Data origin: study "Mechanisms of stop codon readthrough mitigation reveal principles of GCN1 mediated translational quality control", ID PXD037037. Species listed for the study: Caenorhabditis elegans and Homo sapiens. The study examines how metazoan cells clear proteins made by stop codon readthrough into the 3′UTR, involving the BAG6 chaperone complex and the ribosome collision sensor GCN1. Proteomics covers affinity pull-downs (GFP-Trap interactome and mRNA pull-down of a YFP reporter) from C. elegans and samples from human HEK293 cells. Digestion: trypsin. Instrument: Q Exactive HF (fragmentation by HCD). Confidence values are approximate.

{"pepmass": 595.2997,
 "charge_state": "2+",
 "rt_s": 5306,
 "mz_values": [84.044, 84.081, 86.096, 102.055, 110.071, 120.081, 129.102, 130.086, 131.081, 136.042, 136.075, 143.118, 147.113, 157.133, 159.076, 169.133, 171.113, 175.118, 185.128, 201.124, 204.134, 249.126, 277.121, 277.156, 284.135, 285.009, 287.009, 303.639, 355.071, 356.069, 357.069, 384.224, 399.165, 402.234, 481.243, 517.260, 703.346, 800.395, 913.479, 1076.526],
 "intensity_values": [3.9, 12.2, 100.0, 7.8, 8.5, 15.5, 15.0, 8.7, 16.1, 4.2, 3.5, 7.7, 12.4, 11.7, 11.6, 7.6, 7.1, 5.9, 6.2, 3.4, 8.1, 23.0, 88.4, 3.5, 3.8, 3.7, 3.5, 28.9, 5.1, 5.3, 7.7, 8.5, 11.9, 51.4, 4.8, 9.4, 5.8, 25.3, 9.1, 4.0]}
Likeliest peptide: IM[Dioxidation]LPWDPTGK
Certainty: 90%
PTMs: dioxidation on M2; Formula: C54H84N12O16S; Calculated mass: 1188.5849 Da; Error: -0.0 ppm; Cleavages seen: 7 of 9; Protein: Small ribosomal subunit protein uS3 (RPS3, P23396); Species: Homo sapiens; Observed mass: 1188.585 Da
Assigned peaks: y1+ 147.113, y2+ 204.134, y4+ 402.234, y5+ 517.260, y6+ 703.346, y7+ 800.395, y8+ 913.479, b2+ 277.121, y1-H2O+ 129.102, y1-NH3+ 130.086, y4-H2O+ 384.224, a2+ 249.126, internal TG-CO 131.081, internal TG 159.076, internal PWD 399.165, imm(K-NH3) 84.081, imm(L/I) 86.096